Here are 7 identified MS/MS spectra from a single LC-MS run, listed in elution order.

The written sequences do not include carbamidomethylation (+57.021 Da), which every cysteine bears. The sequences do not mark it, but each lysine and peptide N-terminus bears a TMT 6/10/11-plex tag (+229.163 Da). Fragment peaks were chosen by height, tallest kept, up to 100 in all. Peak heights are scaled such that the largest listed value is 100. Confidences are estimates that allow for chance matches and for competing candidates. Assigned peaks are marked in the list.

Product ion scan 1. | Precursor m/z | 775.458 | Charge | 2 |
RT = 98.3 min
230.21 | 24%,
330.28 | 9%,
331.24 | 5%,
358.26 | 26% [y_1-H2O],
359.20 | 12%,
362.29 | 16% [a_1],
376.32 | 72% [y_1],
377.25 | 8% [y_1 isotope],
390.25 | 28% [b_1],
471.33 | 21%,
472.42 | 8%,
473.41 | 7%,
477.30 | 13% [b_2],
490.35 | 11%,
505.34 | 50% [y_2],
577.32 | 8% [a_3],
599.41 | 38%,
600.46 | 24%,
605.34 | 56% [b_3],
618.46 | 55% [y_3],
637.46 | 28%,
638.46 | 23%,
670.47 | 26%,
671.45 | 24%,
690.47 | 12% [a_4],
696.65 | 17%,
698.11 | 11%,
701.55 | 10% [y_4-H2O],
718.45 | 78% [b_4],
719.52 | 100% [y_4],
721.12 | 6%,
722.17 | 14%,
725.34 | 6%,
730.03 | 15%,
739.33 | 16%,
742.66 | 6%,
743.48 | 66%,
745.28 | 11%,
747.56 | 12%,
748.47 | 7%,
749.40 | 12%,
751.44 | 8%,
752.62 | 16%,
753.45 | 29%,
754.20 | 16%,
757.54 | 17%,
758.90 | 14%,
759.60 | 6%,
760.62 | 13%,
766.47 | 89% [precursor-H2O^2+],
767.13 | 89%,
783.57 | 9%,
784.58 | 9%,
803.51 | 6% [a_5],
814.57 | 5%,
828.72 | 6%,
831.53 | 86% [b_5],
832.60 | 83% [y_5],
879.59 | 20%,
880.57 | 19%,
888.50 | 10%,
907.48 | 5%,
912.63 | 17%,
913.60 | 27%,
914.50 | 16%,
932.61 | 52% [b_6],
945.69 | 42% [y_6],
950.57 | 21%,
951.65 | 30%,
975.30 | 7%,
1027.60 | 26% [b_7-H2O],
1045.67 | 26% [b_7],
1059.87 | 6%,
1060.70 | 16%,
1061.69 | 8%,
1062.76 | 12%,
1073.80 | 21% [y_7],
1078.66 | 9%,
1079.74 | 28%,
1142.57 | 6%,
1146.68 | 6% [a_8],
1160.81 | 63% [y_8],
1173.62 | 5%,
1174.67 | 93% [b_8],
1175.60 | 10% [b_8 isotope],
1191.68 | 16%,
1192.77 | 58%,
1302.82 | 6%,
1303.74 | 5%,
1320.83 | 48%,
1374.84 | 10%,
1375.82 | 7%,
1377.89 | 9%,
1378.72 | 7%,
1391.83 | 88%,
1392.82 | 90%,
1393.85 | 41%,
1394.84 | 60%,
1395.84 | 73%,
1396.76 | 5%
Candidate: CSQLLTLEK
Reliability: confident, 99%
Formula: C62[13C]8H122N14[15N]2O20S; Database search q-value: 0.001; Source protein: Coiled-coil domain-containing protein 18 (CCDC18, Q5T9S5); Observed mass: 1548.901 Da

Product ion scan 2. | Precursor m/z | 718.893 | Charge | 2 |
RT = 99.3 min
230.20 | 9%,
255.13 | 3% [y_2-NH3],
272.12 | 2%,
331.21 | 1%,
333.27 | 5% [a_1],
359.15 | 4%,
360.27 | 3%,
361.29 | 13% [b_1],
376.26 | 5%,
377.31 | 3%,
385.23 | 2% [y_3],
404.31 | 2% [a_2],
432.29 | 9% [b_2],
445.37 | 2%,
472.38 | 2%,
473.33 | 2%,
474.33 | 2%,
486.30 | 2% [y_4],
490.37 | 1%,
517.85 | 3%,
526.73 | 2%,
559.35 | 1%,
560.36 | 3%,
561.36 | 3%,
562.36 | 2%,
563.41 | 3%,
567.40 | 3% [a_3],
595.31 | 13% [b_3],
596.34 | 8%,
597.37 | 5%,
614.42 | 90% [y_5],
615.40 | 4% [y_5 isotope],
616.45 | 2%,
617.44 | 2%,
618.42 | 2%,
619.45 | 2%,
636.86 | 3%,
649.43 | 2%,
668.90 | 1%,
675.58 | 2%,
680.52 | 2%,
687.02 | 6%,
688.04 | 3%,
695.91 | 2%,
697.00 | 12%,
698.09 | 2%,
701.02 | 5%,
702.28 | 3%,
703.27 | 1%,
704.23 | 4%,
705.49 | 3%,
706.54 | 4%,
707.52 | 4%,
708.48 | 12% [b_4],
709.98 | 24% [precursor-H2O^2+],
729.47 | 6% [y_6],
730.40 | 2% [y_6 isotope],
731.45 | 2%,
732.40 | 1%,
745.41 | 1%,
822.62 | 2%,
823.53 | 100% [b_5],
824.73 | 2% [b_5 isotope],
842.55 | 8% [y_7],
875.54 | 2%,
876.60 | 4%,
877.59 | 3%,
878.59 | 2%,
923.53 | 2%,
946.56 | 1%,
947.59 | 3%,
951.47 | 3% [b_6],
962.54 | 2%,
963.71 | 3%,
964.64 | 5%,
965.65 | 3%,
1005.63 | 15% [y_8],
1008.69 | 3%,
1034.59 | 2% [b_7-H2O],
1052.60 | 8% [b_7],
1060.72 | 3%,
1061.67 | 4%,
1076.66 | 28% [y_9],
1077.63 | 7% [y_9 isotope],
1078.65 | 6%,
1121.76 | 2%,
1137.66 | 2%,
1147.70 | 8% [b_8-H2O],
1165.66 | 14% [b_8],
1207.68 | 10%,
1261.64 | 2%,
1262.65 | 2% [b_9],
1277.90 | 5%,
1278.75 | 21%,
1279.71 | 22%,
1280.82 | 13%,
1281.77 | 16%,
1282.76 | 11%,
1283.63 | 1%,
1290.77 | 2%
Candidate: MAYLDQTLPR
Reliability: confident, 99%
Formula: C61[13C]4H106N15[15N]O18S; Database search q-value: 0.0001; Observed mass: 1435.771 Da

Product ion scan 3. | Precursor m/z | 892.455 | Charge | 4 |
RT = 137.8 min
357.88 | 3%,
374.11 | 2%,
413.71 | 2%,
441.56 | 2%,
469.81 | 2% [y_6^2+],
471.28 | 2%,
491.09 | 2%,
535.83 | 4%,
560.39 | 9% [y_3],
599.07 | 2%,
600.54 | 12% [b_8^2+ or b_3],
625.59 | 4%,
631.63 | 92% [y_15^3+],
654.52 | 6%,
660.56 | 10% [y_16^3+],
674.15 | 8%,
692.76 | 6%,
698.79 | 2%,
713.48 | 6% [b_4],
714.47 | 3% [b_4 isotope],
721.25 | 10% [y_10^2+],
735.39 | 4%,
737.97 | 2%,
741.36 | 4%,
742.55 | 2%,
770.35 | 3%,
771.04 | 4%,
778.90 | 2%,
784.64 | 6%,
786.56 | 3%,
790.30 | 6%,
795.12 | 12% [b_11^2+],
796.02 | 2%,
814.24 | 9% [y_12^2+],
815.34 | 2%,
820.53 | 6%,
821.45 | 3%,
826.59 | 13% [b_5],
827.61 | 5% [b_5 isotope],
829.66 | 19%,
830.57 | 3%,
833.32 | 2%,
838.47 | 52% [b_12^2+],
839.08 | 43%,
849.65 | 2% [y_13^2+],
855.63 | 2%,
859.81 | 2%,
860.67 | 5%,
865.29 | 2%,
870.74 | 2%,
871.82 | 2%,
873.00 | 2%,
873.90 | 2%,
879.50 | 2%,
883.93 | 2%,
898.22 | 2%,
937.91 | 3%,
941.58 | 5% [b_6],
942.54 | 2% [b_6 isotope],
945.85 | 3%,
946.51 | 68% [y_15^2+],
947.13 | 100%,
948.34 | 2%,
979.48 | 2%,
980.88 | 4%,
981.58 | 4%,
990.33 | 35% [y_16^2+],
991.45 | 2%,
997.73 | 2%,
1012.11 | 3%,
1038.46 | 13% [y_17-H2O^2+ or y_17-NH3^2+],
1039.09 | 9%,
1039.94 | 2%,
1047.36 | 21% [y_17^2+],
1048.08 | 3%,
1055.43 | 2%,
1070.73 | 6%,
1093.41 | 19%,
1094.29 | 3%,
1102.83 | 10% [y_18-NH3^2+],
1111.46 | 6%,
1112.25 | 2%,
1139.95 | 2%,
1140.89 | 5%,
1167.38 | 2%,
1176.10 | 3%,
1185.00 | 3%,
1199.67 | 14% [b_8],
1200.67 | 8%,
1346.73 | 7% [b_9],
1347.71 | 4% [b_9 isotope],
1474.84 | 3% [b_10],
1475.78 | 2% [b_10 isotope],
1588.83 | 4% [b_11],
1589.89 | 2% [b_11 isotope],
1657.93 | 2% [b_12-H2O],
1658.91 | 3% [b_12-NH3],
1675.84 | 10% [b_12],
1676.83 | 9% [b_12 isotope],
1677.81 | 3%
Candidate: QNQILDEEFQNSPPASVCLNDIQHPSK
Reliability: confident, 99%
Formula: C148[13C]8H246N40[15N]2O51S; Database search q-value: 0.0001; Source protein: Endonuclease 8-like 3 (NEIL3, Q8TAT5); Observed mass: 3565.791 Da

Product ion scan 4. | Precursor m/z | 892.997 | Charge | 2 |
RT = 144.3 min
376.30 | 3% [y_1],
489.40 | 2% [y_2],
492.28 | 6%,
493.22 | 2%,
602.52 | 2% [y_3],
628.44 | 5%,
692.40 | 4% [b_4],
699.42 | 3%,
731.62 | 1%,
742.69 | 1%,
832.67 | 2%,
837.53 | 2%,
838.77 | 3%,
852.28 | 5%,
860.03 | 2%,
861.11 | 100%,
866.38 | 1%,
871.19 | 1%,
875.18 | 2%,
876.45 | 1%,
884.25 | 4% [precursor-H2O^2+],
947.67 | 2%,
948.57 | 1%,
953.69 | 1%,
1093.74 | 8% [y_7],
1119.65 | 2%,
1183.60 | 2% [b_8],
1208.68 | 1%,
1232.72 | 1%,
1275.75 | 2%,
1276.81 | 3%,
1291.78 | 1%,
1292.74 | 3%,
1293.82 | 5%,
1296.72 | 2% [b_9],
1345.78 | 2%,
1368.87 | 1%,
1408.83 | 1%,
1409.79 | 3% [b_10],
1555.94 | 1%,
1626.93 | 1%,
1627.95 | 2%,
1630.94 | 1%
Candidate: SIM[Oxidation]DNFTEIIK
Reliability: probable, 90%
Formula: C74[13C]8H135N15[15N]2O24S; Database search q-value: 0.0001; Source protein: Mediator of RNA polymerase II transcription subunit 22 (MED22, Q15528); Observed mass: 1783.979 Da

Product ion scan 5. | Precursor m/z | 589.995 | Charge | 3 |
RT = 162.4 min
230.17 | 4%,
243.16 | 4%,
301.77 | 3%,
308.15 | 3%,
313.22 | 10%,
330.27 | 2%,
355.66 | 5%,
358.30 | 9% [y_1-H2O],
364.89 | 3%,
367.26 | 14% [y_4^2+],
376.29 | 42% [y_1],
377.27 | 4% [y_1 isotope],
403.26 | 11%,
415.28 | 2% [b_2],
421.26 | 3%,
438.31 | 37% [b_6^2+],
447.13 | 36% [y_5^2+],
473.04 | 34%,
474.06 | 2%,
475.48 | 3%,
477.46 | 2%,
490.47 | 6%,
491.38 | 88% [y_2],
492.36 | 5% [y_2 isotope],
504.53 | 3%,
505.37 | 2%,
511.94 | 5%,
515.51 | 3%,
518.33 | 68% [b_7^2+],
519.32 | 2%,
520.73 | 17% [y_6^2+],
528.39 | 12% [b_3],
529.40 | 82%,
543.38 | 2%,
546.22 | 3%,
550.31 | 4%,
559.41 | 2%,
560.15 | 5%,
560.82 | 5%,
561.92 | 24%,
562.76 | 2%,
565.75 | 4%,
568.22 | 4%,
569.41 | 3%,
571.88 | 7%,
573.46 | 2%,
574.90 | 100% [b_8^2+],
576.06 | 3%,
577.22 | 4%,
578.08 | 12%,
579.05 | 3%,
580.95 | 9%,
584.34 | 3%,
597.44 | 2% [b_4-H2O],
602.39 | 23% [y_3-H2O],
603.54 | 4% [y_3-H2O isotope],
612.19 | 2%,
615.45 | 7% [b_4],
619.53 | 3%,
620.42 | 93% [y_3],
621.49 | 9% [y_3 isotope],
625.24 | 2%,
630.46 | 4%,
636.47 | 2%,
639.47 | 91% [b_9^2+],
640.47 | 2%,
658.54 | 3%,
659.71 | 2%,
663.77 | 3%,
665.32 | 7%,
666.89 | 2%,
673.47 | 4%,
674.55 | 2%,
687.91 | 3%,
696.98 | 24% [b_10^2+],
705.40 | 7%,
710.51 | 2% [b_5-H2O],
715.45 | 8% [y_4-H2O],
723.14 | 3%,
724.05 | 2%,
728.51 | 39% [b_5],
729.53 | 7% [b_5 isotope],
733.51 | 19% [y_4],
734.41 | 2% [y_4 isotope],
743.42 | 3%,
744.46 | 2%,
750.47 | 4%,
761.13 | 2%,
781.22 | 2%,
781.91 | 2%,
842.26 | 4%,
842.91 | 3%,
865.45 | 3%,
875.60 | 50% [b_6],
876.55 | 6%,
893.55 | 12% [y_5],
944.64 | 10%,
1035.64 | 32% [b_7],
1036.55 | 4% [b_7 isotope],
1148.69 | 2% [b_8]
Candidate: GQLSLFCLEDK
Reliability: confident, 99%
Formula: C73[13C]8H132N16[15N]2O23S; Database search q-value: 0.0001; Source protein: E3 ubiquitin-protein ligase TRIM35 (TRIM35, Q9UPQ4); Observed mass: 1766.963 Da

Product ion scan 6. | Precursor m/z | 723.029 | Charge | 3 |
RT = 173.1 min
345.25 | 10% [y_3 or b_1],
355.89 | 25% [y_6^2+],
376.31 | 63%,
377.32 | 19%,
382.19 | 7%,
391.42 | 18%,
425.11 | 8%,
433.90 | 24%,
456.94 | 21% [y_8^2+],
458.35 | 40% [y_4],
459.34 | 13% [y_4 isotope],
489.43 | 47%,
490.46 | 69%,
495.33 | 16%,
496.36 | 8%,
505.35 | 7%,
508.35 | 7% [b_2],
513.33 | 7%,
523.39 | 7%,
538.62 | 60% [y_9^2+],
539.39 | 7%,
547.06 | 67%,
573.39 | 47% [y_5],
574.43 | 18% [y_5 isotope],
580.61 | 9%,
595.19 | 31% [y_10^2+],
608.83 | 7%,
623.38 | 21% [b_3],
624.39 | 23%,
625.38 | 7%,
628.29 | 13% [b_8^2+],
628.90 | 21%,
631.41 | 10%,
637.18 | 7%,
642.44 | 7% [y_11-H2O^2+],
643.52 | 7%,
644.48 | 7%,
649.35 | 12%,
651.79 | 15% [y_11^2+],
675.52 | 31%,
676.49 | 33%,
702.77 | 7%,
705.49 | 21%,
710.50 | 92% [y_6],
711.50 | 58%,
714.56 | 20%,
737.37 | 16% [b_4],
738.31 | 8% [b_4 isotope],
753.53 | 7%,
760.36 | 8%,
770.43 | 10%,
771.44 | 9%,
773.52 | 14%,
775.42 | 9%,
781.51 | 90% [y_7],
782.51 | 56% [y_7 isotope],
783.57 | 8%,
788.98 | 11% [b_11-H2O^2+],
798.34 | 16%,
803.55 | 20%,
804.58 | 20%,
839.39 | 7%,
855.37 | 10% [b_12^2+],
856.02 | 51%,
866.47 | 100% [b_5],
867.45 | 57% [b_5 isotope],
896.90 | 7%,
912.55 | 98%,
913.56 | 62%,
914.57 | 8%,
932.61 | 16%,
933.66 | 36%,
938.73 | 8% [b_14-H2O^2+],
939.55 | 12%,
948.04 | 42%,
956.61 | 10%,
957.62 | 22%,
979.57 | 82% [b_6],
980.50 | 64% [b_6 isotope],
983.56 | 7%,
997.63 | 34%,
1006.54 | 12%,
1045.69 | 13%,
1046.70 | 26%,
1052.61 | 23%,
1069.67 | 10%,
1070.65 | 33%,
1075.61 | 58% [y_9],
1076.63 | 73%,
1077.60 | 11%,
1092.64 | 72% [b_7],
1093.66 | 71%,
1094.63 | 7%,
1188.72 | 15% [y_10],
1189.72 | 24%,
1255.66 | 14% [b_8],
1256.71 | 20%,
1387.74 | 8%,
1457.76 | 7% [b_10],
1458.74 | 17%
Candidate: DYDNELLYMAHDLAVR
Reliability: confident, 99%
Formula: C93[13C]4H148N23[15N]O30S; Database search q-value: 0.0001; Source protein: ER degradation-enhancing alpha-mannosidase-like protein 1 (EDEM1, Q92611); Observed mass: 2166.065 Da

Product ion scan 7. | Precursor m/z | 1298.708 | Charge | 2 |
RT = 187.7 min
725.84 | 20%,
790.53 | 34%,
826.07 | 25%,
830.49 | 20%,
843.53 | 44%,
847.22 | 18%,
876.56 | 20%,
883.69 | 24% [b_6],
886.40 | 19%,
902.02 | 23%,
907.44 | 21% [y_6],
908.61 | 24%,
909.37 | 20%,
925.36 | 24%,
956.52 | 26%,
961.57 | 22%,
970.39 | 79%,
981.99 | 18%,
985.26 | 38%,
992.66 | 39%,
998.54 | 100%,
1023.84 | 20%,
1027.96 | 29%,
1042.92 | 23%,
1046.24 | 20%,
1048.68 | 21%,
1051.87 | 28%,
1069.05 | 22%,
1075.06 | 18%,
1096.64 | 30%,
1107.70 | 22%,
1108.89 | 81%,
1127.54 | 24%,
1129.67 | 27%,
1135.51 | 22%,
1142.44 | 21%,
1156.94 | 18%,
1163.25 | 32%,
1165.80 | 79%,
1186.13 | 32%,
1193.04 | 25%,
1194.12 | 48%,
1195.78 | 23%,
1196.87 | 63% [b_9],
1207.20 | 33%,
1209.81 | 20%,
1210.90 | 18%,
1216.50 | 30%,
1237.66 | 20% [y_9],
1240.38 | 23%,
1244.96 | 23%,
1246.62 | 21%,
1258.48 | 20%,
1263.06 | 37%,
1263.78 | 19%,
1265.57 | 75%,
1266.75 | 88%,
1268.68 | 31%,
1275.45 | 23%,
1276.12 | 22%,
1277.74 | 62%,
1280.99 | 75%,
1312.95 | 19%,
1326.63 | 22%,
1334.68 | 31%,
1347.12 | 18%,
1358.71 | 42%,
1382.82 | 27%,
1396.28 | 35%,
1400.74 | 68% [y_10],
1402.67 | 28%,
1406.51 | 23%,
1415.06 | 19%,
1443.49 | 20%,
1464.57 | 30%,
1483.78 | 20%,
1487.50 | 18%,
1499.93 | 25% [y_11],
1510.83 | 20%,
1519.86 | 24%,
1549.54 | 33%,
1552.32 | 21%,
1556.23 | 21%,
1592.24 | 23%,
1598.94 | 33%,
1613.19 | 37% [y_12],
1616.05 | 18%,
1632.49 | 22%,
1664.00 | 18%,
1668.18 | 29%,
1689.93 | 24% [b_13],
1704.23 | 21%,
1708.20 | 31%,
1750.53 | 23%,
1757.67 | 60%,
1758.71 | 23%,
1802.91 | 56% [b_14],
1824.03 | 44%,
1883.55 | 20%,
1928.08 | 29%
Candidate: NLLANQTLVYSQDLGEMTK
Reliability: probable, 90%
Formula: C108[13C]8H192N26[15N]2O36S; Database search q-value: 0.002; Source protein: Outer kinetochore KNL1 complex subunit KNL1 (KNL1, Q8NG31); Observed mass: 2595.401 Da

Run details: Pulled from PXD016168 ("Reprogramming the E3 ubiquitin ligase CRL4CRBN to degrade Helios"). Source species: Homo sapiens. Sample details: run type: fraction series; strain: Jurkat; material: cells; health: T-cell acute lymphoblastic leukemia cell line; time: 4 hours; tmt channels: vehicle (DMSO) x3, ALV1 1 µM, ALV2 1 µM; fraction: 11. Digest: trypsin. Instrument = Orbitrap Fusion Lumos; fragmentation = CID. Fragments were measured at unit resolution, so match them within 0.5 m/z.